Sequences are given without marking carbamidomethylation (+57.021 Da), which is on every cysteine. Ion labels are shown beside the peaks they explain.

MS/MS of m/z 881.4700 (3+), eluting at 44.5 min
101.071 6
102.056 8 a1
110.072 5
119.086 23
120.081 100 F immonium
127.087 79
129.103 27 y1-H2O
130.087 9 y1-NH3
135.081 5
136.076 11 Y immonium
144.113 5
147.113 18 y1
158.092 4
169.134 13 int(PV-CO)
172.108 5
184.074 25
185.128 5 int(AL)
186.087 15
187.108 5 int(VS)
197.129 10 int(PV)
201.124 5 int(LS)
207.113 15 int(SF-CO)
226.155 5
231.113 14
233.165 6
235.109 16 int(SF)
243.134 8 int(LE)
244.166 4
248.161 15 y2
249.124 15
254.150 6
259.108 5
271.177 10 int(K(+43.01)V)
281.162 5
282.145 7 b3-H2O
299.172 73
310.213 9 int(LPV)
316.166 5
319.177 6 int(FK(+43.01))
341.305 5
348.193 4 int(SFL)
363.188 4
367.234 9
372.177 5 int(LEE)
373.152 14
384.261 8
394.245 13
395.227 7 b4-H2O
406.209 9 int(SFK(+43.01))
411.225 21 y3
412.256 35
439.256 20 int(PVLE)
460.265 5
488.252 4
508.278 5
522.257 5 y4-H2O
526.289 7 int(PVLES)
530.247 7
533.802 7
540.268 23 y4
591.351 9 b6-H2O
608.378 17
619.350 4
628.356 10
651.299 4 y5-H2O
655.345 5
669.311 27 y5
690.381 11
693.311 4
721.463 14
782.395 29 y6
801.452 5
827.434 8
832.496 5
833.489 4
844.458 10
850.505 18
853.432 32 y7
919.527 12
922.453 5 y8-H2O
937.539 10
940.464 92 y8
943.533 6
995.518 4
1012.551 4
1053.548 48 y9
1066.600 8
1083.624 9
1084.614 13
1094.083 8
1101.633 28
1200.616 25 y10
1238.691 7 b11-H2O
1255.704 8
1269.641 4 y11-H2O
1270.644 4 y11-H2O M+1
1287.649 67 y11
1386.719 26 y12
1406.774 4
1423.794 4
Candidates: {"Q(+0.98)GLLPVLESFK(+43.01)VSFLSALEEYTK": "65%", "(+43.01)-QGLLPVLESFKVSFLSALEEYTK picked at isotope +1": "25%", "(+43.01)-Q(+0.98)GLLPVLESFKVSFLSALEEYTK": "10%"}
Neutral mass: 2641.388 Da

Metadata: The biological material was derived from Homo sapiens. Experimental condition: material: blood plasma; clinical group: obesity; extract: undepleted plasma digest. The protease used was trypsin. The data were collected using HCD fragmentation.